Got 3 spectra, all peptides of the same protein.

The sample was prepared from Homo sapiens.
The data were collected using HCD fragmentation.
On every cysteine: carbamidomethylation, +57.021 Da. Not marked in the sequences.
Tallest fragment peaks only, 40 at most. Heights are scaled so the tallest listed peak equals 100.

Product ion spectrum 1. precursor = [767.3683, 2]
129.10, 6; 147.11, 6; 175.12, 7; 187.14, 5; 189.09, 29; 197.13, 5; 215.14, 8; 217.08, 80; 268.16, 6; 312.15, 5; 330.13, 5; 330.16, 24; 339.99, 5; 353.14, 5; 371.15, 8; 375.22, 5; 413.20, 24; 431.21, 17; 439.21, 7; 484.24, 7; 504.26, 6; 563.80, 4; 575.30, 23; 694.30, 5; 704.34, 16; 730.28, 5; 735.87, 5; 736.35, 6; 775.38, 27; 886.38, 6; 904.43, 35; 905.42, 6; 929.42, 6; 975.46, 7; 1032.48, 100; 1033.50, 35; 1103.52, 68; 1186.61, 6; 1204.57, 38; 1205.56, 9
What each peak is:
| m/z | ion |
|---|---|
| 1032.48 | y(10) |
| 217.08 | b(2) |
| 1103.52 | y(11) |
| 1204.57 | y(12) |
| 904.43 | y(8) |
| 189.09 | a(2) |
| 775.38 | y(7) |
| 413.20 | b(4)-H2O |
| 330.16 | b(3) |
| 575.30 | y(5) |
| 431.21 | b(4) |
| 704.34 | y(6) |
| 215.14 | LT internal |
| 975.46 | y(9) |
| 484.24 | b(5)-H2O |
| 129.10 | y(1)-H2O |
| 504.26 | y(4) |
| 147.11 | y(1) |
| 312.15 | b(3)-H2O |
| 197.13 | LT-H2O internal |
| 330.13 | EAE internal |
| 187.14 | LT-CO internal |
| 375.22 | y(3) |
Rank 1: SELTAGAEAEAEEVK
Assignment confidence: confident, 99%

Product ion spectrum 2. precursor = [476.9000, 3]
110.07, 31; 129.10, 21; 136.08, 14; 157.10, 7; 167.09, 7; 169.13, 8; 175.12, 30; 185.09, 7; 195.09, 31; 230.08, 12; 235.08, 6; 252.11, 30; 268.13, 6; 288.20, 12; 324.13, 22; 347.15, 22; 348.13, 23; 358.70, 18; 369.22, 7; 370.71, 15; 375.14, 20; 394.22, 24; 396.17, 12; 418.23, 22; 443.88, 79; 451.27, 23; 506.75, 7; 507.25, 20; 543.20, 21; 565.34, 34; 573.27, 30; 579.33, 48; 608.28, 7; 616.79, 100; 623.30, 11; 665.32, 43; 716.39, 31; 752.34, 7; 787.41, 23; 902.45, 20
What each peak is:
| m/z | ion |
|---|---|
| 616.79 | y(10)(2+) |
| 443.88 | y(11)(3+) |
| 579.33 | y(4) |
| 665.32 | y(11)(2+) |
| 716.39 | y(5) |
| 110.07 | immonium H |
| 573.27 | y(9)(2+) |
| 175.12 | y(1) |
| 394.22 | y(6)(2+) |
| 451.27 | y(3) |
| 787.41 | y(6) |
| 324.13 | DAH internal |
| 543.20 | PSDQD internal |
| 507.25 | y(8)-NH3(2+) |
| 902.45 | y(7) |
| 358.70 | y(5)(2+) |
| 136.08 | immonium Y |
| 288.20 | y(2) |
| 169.13 | a(2) |
| 506.75 | y(8)-H2O(2+) |
| 157.10 | PS-CO internal |
| 185.09 | PS internal |
| 608.28 | y(10)-NH3(2+) |
Rank 1: VPSDQDAHQYLR
Assignment confidence: confident, 99%

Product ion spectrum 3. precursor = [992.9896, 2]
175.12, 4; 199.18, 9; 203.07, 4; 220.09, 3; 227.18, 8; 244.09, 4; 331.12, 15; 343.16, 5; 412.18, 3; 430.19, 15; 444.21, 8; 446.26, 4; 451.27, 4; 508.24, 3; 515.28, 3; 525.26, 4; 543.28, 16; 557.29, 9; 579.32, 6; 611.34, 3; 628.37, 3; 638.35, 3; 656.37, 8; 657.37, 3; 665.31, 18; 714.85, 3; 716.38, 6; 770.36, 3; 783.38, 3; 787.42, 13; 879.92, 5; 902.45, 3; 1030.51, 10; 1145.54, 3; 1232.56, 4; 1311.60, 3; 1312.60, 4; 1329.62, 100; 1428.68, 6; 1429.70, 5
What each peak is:
| m/z | ion |
|---|---|
| 1329.62 | y(11) |
| 665.31 | y(11)(2+) |
| 430.19 | SDQV internal |
| 331.12 | SDQ internal |
| 787.42 | y(6) |
| 1030.51 | y(8) |
| 557.29 | b(5) |
| 199.18 | a(2) |
| 444.21 | ISDQ internal |
| 227.18 | b(2) |
| 1428.68 | y(12) |
| 579.32 | y(4) |
| 716.38 | y(5) |
| 343.16 | DQV internal |
| 244.09 | DQ internal |
| 203.07 | SD internal |
| 451.27 | y(3) |
| 1312.60 | y(11)-NH3 |
| 1232.56 | y(10) |
| 175.12 | y(1) |
| 1311.60 | y(11)-H2O |
| 1145.54 | y(9) |
| 902.45 | y(7) |
| 770.36 | y(13)-NH3(2+) |
| 714.85 | y(12)(2+) |
| 638.35 | b(6)-H2O |
Rank 1: IISDQVPSDQDAHQYLR
Assignment confidence: confident, 99%

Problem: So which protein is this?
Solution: Testis-specific Y-encoded-like protein 1 (TSPYL1, Q9H0U9).

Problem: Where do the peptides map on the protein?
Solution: IISDQVPSDQDAHQYLR (19-35), VPSDQDAHQYLR (24-35), SELTAGAEAEAEEVK (142-156).

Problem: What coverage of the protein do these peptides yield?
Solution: Coverage 7% (32/437 residues).